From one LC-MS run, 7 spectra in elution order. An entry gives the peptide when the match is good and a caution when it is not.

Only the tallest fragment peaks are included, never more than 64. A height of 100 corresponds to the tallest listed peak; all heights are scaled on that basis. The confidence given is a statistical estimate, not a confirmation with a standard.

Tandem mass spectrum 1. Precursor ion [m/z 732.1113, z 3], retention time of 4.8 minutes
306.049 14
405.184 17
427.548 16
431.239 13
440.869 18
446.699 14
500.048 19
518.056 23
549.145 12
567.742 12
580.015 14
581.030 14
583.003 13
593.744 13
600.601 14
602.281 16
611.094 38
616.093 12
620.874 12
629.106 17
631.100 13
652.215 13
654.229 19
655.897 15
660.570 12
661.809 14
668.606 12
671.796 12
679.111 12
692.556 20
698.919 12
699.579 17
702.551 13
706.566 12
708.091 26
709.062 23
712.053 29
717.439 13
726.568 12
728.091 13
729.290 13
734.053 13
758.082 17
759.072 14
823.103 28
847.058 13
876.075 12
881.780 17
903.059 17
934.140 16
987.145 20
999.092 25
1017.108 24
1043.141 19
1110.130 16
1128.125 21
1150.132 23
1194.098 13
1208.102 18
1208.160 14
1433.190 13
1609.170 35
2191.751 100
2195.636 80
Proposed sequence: no confident match

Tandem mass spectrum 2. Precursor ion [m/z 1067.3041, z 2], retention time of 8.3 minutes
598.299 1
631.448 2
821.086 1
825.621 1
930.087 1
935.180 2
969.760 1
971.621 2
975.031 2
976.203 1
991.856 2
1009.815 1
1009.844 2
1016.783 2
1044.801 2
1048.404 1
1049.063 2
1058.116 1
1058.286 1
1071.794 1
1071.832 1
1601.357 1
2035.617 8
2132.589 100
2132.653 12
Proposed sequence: no confident match

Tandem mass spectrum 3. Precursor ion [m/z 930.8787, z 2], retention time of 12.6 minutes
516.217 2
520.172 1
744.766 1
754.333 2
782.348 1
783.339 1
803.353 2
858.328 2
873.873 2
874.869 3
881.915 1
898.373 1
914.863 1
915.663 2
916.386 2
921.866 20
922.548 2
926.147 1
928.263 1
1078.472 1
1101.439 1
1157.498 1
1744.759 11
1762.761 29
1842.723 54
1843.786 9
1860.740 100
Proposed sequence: KDGDMHSSSLTVEC[Carbamidomethyl]S[Phospho]K
Match confidence: unlikely
Other contenders: KDGDMHSSSLT[Phospho]VEC[Carbamidomethyl]SK, unlikely
These differ only in where the modification sits.
Ion assignments (first sequence):
| m/z | ion |
|---|---|
| 1860.740 | parent |
| 921.866 | parent-H2O 2+ |
| 916.386 | y7 |
| 858.328 | b8 |
| 898.373 | y7-H2O |

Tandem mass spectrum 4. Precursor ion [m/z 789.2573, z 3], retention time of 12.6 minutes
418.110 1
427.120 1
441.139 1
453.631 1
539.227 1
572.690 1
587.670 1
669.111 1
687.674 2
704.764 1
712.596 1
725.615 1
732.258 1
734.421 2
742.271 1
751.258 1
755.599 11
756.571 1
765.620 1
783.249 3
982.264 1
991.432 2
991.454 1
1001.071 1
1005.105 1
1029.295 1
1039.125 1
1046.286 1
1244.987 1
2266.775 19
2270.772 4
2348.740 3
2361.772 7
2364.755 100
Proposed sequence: unknown

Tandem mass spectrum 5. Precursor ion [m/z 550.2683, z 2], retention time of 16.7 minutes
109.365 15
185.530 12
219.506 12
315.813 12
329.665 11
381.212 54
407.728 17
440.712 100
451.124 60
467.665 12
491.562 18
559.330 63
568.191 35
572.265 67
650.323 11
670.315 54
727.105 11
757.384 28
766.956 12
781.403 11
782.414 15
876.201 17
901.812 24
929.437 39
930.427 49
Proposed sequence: VAASTFSSDSK
Match confidence: possible
Ion assignments:
| m/z | ion |
|---|---|
| 670.315 | y6 |
| 929.437 | y9 |

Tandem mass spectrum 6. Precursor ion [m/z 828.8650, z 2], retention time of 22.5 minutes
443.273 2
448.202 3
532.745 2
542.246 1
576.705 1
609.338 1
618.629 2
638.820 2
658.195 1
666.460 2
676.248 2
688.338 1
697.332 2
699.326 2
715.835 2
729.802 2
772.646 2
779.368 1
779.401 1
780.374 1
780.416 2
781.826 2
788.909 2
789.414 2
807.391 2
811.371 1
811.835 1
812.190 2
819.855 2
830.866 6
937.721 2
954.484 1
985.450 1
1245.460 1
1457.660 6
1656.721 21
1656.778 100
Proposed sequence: unknown

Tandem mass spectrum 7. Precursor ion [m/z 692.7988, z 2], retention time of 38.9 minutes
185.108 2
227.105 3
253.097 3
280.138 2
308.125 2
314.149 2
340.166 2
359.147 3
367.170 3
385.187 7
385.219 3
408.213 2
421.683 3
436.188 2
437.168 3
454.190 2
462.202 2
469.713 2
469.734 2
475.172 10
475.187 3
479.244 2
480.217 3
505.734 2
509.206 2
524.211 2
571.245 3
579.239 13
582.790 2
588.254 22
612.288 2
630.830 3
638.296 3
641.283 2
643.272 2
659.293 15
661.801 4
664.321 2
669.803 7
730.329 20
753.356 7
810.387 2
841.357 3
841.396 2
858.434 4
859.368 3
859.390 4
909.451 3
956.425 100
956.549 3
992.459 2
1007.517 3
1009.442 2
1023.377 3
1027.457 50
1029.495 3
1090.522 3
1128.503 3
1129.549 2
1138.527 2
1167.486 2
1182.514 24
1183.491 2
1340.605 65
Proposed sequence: no peptide assigned

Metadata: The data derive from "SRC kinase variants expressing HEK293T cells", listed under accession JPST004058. The sample under study is from Homo sapiens. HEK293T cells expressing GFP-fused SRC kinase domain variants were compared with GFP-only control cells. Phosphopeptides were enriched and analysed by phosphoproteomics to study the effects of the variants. Lysate digested with EasyPep Mini kit; phosphopeptides enriched with High-Select TiO2 kit; LC-MS/MS. Sample details: strain: HEK293T; material: cell lysate; extract: TiO2 phosphopeptide enrichment. Protease used: trypsin.